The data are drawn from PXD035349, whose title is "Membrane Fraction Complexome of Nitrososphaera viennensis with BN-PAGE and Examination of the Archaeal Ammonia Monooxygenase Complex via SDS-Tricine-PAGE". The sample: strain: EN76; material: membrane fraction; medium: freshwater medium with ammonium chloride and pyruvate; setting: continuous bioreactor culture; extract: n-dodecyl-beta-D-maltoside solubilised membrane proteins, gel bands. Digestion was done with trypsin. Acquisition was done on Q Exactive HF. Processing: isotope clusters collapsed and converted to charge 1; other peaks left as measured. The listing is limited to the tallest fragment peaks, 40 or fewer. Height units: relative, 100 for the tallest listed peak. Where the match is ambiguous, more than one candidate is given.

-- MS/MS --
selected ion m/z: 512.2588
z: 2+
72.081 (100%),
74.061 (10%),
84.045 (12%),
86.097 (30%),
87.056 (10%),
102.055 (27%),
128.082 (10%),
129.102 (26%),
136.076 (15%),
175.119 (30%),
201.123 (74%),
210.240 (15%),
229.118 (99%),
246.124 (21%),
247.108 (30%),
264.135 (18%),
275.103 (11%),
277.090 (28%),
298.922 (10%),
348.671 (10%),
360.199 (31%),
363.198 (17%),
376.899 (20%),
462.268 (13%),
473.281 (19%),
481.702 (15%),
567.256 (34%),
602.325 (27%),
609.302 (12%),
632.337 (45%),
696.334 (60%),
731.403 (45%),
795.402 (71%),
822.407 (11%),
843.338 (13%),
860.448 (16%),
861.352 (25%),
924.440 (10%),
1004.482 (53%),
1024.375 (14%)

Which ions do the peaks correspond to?
72.081 Imm-V
74.061 Imm-T
84.045 Imm-E-H2O
102.055 Imm-E
175.119 y1
201.123 a2
229.118 b2
348.671 y6++
363.198 y3
462.268 y4
609.302 y5
632.337 y6-CH4SO
696.334 y6
731.403 y7-CH4SO
795.402 y7
860.448 y8-CH4SO
924.440 y8

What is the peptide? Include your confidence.
VEVSM[Oxidation]VTSR
Reliability: high